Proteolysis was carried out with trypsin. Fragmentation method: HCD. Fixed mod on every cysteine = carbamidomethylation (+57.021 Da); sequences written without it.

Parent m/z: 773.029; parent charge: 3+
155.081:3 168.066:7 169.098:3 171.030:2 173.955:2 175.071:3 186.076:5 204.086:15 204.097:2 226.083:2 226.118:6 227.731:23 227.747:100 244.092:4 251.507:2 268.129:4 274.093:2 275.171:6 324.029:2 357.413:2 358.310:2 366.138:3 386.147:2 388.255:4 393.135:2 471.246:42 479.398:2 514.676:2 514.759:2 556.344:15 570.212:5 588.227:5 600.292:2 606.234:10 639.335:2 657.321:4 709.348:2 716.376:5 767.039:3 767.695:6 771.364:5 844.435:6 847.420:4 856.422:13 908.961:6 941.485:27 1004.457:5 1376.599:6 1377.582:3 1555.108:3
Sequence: SSSSGAEPSTLGGGGGSPGACPALGAK
Match confidence: probable, 90%
Formula: C93H153N29O38S
Theoretical neutral mass: 2316.0652 Da
Intensity explained: 45%
Bonds covered: 11 of 26
Specificity: one end was not made by the enzyme
Residues whose order the peaks leave open: S3-E7, P8-L11, G19-A20, P22-A23, G25-K27
Assignments: 155.081 internal PG; 169.098 internal PA; 175.071 b2; 226.118 internal PGA; 244.092 b3-18; 275.171 y3; 386.147 internal PGAC; 388.255 y4; 471.246 y10^2; 514.759 y11^2; 556.344 y6; 588.227 b7-18; 600.292 y14^2; 606.234 b7; 657.321 y16^2; 716.376 y7; 844.435 y9; 847.420 y20-18^2; 856.422 y20^2; 941.485 y10; 1004.457 b11; 1376.599 b17